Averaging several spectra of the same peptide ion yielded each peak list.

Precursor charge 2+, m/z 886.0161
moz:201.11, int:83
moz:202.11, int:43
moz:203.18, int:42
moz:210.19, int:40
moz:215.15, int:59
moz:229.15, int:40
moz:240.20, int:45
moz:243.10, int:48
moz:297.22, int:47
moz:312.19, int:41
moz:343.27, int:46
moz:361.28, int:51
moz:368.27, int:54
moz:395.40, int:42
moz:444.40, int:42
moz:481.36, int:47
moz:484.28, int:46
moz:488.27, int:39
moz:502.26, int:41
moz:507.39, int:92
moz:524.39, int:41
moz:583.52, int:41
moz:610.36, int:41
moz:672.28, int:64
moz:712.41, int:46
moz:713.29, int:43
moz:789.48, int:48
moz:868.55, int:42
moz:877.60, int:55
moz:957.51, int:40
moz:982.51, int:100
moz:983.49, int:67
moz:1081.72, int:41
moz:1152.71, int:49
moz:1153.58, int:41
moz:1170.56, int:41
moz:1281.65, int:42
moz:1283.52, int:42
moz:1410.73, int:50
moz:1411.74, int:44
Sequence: KIL[Label:13C(6)]EEAVSTALEL[Label:13C(6)]ASGK [99%]
Modifications: a heavy SILAC label on L3 and a heavy SILAC label on L13 | Formula: C65[13C]12H135N19O27 | Calculated monoisotopic mass: 1770.0177 Da | Explained intensity: 34% | Protein match: Metalloprotease PmbA (pmbA, P0AFK0) | Residues: 16-32 | Order not fixed by the main ion series: K1-L3, S8-L11, L13-K17
Fragment assignments:
m/z 982.51: y10+
m/z 983.49: y10+ 13C
m/z 361.28: b3+
m/z 1410.73: y14+
m/z 1152.71: y12+
m/z 789.48: b7+
m/z 481.36: y5+
m/z 343.27: b3-H2O+
m/z 1411.74: y14+ 13C
m/z 1281.65: y13+
m/z 610.36: y6+
m/z 1153.58: y12+ 13C
m/z 1081.72: y11+

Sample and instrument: The material is from Escherichia coli. Spectra were acquired by HCD fragmentation. Fragments were measured at unit resolution, so match them within 0.5 m/z.